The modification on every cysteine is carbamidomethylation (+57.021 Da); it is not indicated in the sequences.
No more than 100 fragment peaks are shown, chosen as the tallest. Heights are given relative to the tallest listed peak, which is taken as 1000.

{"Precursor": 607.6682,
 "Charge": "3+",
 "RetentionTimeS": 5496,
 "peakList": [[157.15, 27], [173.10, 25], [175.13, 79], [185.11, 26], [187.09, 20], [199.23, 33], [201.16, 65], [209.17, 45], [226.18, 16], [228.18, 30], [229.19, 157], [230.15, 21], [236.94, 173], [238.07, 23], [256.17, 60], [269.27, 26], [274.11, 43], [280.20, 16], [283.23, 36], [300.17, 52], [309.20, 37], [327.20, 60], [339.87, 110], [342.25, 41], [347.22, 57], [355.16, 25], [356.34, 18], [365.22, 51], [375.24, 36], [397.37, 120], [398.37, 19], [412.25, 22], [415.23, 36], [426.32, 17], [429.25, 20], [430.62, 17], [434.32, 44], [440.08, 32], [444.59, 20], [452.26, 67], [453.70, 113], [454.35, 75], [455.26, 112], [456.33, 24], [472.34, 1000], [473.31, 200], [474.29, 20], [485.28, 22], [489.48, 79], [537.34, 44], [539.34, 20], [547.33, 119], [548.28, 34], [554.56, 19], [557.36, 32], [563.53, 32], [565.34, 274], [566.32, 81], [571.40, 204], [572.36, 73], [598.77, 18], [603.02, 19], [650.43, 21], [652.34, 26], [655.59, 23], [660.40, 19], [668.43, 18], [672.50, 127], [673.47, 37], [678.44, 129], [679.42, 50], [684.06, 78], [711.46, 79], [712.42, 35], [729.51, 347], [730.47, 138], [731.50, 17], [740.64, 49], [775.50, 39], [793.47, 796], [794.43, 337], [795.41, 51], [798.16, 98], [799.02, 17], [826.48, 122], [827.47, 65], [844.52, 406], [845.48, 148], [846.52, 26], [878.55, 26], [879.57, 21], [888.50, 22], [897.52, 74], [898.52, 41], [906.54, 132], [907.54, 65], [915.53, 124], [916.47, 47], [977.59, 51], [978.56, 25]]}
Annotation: 175.13 y1, 375.24 y3, 472.34 y4, 236.94 y4²⁺, 571.40 y5, 672.50 y6, 729.51 y7, 844.52 y8, 915.53 y9, 365.22 b3, 452.26 b4, 565.34 b5, 678.44 b6, 339.87 b6²⁺, 793.47 b7, 397.37 b7²⁺, 906.54 b8, 453.70 b8²⁺, 977.59 b9, 157.15 y1-H2O, 455.26 y4-NH3, 711.46 y7-H2O, 826.48 y8-H2O, 347.22 b3-H2O, 209.17 a2, 456.33 y4-NH3 M+1, 473.31 y4 M+1, 566.32 b5 M+1, 673.47 y6 M+1, 679.42 b6 M+1, 730.47 y7 M+1, 794.43 b7 M+1, 845.48 y8 M+1, 907.54 b8 M+1, 916.47 y9 M+1, 978.56 b9 M+1
Interpretation: HVQSLLDLADGTVPSLR [high, 99%]
PTMs: none
Intensity explained: 71%
Backbone bonds with an ion: 13 of 16
Source protein: TonB-dependent receptor (N4G62_03920, A0ABU5LMK3)
Observed mass: 1819.983 Da
Residues whose order the peaks leave open: H1-Q3, S15-L16

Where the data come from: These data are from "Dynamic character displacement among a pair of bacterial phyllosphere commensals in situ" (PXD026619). Species listed for the study: Rhizobium sp. Leaf68 and Sphingomonas sp. Leaf257. Proteolysis: trypsin. Fragment spectra were generated by HCD and measured on Orbitrap Fusion. Fragment tolerance: 0.5 m/z.